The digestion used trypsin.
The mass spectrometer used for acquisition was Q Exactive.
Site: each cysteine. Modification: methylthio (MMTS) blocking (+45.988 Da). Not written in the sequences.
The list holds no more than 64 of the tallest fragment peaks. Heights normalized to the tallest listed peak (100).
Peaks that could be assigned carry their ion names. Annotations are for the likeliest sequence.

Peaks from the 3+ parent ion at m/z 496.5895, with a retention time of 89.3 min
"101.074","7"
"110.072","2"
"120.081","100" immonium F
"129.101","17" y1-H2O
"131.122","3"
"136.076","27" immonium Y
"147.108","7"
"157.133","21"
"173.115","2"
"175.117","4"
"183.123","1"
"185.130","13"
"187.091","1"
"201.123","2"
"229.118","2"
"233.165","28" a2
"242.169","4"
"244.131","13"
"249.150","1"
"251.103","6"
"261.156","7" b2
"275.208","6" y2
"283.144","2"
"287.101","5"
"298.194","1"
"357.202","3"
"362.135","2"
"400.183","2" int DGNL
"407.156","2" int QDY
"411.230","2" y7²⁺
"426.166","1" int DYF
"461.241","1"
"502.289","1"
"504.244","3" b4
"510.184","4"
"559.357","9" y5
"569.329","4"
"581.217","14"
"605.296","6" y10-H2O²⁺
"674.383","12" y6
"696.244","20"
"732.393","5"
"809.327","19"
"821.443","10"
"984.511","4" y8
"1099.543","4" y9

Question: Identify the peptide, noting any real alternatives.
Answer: FLQDYFDGNLKK
Chance of being right: 0.99

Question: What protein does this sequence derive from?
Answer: Protein disulfide-isomerase A3 (PDIA3, Q8JG64), residues 350 to 361.